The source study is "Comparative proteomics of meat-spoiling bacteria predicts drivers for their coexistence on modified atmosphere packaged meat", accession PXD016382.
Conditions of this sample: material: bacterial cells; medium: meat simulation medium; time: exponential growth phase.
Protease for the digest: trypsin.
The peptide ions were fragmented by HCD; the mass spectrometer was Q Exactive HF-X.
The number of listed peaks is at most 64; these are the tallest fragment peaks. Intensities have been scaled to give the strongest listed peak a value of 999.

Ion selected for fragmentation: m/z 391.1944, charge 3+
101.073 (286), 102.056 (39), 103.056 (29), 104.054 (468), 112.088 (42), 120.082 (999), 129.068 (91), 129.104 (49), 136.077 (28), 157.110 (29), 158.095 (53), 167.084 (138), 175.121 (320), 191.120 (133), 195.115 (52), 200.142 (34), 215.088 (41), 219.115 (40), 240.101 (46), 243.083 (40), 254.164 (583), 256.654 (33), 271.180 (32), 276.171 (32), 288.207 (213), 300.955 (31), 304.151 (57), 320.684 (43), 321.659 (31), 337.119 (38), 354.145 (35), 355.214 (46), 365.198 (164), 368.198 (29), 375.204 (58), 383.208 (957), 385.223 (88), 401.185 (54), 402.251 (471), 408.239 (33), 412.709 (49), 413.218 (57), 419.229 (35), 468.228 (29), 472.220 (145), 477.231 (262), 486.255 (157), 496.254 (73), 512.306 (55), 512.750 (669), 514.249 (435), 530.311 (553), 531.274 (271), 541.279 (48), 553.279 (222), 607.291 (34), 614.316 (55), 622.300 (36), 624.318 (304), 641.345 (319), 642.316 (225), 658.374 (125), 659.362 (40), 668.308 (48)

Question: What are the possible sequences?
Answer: FAERN(+0.98)GGYTR
Estimated confidence: high, 99%
Also possible: n/a

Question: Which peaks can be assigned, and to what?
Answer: Imm-E = 102.056, Imm-R-NH3 = 112.088, Imm-F = 120.082, Imm-Y = 136.077, y1-H2O+ = 157.110, y1-NH3+ = 158.095, y1+ = 175.121, a2+ = 191.120, b2+ = 219.115, y2+ = 276.171, internal ERN(+0.98) = 401.185, y7++ = 412.709, y8-H2O++ = 468.228, internal AERN(+0.98) = 472.220, y8++ = 477.231, b4-H2O+ = 486.255, y4+ = 496.254, y9++ = 512.750, y5+ = 553.279, y6+ = 668.308

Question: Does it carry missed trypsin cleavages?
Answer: Missed cleavage count: 1; located after R4.